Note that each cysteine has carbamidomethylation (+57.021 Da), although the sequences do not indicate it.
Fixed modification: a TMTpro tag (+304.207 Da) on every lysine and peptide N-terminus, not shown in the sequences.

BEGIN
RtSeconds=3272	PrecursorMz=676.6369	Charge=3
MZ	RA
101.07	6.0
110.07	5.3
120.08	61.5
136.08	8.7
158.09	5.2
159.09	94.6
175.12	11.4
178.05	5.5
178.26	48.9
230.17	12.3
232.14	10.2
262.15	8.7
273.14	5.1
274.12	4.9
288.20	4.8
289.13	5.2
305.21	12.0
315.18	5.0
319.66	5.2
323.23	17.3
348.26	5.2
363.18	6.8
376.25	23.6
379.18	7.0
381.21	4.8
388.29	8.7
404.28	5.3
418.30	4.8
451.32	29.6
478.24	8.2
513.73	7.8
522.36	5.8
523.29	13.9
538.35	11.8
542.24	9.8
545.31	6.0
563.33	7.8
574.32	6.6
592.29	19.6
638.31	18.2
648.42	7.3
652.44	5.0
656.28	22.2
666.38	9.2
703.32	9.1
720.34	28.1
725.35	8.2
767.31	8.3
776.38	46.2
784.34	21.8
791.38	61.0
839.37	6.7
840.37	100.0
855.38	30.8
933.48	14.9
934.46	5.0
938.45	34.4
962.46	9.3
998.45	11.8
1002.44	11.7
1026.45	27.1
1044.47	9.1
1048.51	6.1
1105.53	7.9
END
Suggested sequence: AM(ox)DSDWFAQNYM(ox)GR, 99%
PTMs: oxidation on M2 and oxidation on M12; Chemical formula: C81[13C]7H127N21[15N]2O28S2; Calculated monoisotopic mass: 2026.8838 Da; Precursor mass error: +2.5 ppm; Bond coverage: 13 of 13; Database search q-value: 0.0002; Protein match: Trifunctional enzyme subunit beta, mitochondrial (Hadhb, Q99JY0); Position in protein: 393-406; Protein's organism: Mus musculus; Residues whose order the peaks leave open: none
Explained peaks: y1 at 175.12, y2 at 232.14, y3 at 379.18, y4 at 542.24, y5 at 656.28, y6 at 784.34, y7 at 855.38, y8 at 1002.44, b1 at 376.25, b2 at 523.29, b3 at 638.31, b4 at 725.35, b5 at 840.37, b6 at 1026.45, y1-NH3 at 158.09, y3-CH4SO at 315.18, y4-CH4SO at 478.24, y5-CH4SO at 592.29, y6-CH4SO at 720.34, y6-NH3 at 767.31, y7-CH4SO at 791.38, y8-CH4SO at 938.45, b3-CH4SO at 574.32, b5-CH4SO at 776.38, b6-CH4SO at 962.46, a1 at 348.26, a6 at 998.45, imm. Q at 101.07, imm. F at 120.08, imm. Y at 136.08, imm. W at 159.09, whole tag at 305.21

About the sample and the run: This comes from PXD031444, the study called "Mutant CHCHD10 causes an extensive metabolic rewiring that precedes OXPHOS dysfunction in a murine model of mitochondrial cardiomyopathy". Sampled organism(s): Mus musculus. Recorded for this sample: material: heart. Protein digestion was performed with trypsin. Instrument: Orbitrap Fusion Lumos; fragmentation: HCD.